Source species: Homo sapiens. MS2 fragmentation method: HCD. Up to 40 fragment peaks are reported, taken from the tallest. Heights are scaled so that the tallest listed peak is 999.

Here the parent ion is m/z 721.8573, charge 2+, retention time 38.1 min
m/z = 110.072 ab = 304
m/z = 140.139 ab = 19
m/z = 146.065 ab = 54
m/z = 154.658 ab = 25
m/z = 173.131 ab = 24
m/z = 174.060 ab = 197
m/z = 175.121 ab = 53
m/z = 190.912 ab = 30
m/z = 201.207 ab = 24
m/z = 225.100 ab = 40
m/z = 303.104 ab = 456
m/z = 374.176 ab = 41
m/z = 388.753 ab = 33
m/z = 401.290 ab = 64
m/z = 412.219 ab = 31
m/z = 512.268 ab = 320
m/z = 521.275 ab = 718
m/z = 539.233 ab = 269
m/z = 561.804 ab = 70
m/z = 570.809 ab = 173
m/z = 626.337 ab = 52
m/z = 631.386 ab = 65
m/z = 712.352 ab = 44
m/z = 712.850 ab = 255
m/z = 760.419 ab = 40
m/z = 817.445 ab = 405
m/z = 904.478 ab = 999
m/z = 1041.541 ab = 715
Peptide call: [Carbamyl]-MQVHSGETEILR - probable
Elemental formula: C59H99N19O21S | Calculated monoisotopic mass: 1441.6984 Da | Intensity explained: 76% | Cleavages seen: 8 of 11 | Observed mass: 1441.700 Da | Residues the ladder does not order: M1-Q2, T8-E9
Peak identities:
| m/z | ion |
|---|---|
| 175.121 | y1 |
| 401.290 | y3 |
| 631.386 | y5 |
| 760.419 | y6 |
| 817.445 | y7 |
| 904.478 | y8 |
| 1041.541 | y9 |
| 521.275 | y9++ |
| 570.809 | y10++ |
| 512.268 | y9-H2O++ |
| 561.804 | y10-H2O++ |
| 712.850 | p-H2O++ |
| 225.100 | int HS |
| 110.072 | imm. H |